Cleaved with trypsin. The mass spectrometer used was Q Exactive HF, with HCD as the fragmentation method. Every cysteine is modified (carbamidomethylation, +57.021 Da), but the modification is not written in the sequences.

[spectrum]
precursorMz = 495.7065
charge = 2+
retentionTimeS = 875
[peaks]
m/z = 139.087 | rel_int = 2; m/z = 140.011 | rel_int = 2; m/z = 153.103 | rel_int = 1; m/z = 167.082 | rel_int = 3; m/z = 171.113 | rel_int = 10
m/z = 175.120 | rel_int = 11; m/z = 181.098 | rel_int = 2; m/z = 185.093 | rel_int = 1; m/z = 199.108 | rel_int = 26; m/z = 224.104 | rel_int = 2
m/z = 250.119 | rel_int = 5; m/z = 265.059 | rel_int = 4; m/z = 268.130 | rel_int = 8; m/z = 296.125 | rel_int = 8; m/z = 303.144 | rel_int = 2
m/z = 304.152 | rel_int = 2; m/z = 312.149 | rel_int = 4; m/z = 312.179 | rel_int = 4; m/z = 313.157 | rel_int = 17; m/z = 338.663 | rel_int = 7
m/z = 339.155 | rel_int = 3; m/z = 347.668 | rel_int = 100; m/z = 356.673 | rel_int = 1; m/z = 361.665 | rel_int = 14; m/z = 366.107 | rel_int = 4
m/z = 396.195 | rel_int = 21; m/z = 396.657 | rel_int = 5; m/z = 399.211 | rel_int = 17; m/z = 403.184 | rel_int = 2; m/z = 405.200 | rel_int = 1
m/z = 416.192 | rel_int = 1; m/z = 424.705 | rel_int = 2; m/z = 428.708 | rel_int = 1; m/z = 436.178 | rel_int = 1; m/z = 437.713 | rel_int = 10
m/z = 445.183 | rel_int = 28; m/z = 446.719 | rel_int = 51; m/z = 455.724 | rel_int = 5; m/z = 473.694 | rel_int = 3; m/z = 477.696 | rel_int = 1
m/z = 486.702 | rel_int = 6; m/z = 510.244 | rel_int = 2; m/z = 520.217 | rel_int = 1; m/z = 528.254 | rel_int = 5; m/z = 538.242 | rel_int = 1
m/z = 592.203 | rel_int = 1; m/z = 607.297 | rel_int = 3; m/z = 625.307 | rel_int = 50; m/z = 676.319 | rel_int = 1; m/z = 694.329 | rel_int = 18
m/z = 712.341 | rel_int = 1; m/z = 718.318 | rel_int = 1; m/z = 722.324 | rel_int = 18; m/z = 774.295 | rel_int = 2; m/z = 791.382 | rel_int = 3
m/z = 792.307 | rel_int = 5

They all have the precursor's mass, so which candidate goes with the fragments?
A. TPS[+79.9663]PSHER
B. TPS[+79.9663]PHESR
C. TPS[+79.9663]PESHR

TPS[+79.9663]PESHR, choice C.

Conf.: very high, 99%
Annotation:
347.67	y6-H3PO4++
446.72	precursor-H3PO4++
625.31	y5
445.18	y7++
199.11	b2
396.20	y7-H3PO4++
694.33	y6-H3PO4
399.21	y3
313.16	y5++
175.12	y1
171.11	a2
268.13	b3-H3PO4
486.70	precursor-H2O++
528.25	y4
792.31	y6
396.66	y6++
265.06	internal-PS[+79.9663]
366.11	b3
312.18	y2
607.30	y5-H2O
791.38	y7-H3PO4
774.30	y6-H2O
181.10	b2-H2O
510.24	y4-H2O
304.15	y5-H2O++
436.18	y7-H2O++
592.20	b5
718.32	b7-H3PO4